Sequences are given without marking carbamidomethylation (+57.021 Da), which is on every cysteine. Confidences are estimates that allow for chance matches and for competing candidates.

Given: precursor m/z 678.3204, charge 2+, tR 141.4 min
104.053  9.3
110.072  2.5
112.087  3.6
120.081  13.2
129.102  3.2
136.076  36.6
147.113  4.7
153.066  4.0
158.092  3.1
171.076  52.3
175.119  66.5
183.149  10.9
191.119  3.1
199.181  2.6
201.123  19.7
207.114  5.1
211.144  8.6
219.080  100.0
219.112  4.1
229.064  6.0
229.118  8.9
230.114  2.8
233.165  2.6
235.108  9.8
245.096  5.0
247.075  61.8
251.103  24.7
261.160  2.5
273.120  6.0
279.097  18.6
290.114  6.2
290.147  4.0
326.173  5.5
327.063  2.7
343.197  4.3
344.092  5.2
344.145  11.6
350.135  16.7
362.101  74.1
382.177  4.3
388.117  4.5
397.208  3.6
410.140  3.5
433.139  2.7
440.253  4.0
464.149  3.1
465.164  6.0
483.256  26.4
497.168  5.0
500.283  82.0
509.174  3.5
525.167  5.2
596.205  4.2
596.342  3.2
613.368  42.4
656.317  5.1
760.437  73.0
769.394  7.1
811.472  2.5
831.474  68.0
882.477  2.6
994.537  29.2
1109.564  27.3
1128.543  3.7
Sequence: DMDYAFLPIDR, probability 99%
Chemical formula: C61H90N14O19S
Precursor mass error: +2.6 ppm
Matched intensity: 86%
Observed mass: 1354.626 Da
Order not shown by the fragments: D1-M2, P8-I9
Assignments:
104.053  9.3 (immonium M)
110.072  2.5 (unassigned)
112.087  3.6 (immonium R-NH3)
120.081  13.2 (immonium F)
129.102  3.2 (unassigned)
136.076  36.6 (immonium Y)
147.113  4.7 (unassigned)
153.066  4.0 (unassigned)
158.092  3.1 (y1-NH3)
171.076  52.3 (unassigned)
175.119  66.5 (y1)
183.149  10.9 (internal LP-CO)
191.119  3.1 (internal AF-CO)
199.181  2.6 (unassigned)
201.123  19.7 (internal ID-CO)
207.114  5.1 (internal YA-CO)
211.144  8.6 (internal LP)
219.080  100.0 (a2)
219.112  4.1 (internal AF)
229.064  6.0 (b2-H2O)
229.118  8.9 (internal ID)
230.114  2.8 (unassigned)
233.165  2.6 (internal FL-CO)
235.108  9.8 (internal YA)
245.096  5.0 (unassigned)
247.075  61.8 (b2)
251.103  24.7 (internal DY-CO)
261.160  2.5 (internal FL)
273.120  6.0 (y2-NH3)
279.097  18.6 (internal DY)
290.114  6.2 (unassigned)
290.147  4.0 (y2)
326.173  5.5 (internal PID)
327.063  2.7 (unassigned)
343.197  4.3 (unassigned)
344.092  5.2 (b3-H2O)
344.145  11.6 (unassigned)
350.135  16.7 (internal DYA)
362.101  74.1 (b3)
382.177  4.3 (internal YAF)
388.117  4.5 (unassigned)
397.208  3.6 (unassigned)
410.140  3.5 (internal MDY)
433.139  2.7 (unassigned)
440.253  4.0 (unassigned)
464.149  3.1 (unassigned)
465.164  6.0 (unassigned)
483.256  26.4 (y4-NH3)
497.168  5.0 (a4)
500.283  82.0 (y4)
509.174  3.5 (unassigned)
525.167  5.2 (b4)
596.205  4.2 (b5)
596.342  3.2 (y5-NH3)
613.368  42.4 (y5)
656.317  5.1 (unassigned)
760.437  73.0 (y6)
769.394  7.1 (unassigned)
811.472  2.5 (unassigned)
831.474  68.0 (y7)
882.477  2.6 (unassigned)
994.537  29.2 (y8)
1109.564  27.3 (y9)
1128.543  3.7 (unassigned)

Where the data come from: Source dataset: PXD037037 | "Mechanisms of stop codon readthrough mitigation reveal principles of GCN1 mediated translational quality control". The study covers Caenorhabditis elegans and Homo sapiens. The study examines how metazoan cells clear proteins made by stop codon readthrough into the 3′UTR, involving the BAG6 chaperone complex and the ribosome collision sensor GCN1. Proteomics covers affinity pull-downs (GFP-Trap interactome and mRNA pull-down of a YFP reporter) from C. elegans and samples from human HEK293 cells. The digesting enzyme was trypsin. Instrument used: Q Exactive HF. Fragmentation used: HCD.